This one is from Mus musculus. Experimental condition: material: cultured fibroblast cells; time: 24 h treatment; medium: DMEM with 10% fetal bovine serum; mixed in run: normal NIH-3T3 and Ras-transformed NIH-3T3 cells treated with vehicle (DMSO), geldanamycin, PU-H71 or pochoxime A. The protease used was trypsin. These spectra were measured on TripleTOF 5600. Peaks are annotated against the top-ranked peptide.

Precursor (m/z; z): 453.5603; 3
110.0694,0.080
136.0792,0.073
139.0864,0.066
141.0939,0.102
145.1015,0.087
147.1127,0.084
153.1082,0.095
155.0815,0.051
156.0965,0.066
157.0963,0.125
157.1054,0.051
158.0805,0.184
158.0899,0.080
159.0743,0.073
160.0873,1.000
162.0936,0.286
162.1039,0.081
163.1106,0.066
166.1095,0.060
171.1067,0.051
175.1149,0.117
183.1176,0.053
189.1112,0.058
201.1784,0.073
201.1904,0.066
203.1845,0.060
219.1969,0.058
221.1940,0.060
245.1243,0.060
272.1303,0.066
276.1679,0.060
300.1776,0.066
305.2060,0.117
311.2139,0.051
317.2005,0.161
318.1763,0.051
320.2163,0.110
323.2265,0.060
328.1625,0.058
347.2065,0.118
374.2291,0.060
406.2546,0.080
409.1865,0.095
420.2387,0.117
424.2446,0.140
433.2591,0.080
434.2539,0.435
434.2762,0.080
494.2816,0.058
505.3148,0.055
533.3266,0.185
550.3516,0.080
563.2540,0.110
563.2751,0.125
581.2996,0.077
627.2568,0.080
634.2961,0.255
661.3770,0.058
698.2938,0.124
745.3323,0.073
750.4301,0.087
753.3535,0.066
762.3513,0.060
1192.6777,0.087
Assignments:
158.0899  y1-NH3
245.1243  y2-NH3
406.2546  a1
409.1865  y3
434.2539  b1
533.3266  b2
627.2568  y5
634.2961  y6-CH4SO
661.3770  b3
698.2938  y6
762.3513  y7-CH4SO
Potential peptides:
1. [iTRAQ8plex]-EVQASMM[Oxidation]SR (0.90)
2. [iTRAQ8plex]-EVQASM[Oxidation]MSR (0.05)
The site of the modification is ambiguous.
Mods: an iTRAQ 8-plex tag on the N-terminus and oxidation on M7
Monoisotopic mass: 1357.6637 Da
Share of listed intensity explained: 22%
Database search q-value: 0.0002
From protein: Cytoskeleton-associated protein 4 (Ckap4, Q8BMK4)
Organism: Mus musculus
Stretches of unproven order: S5-M6, M7-R9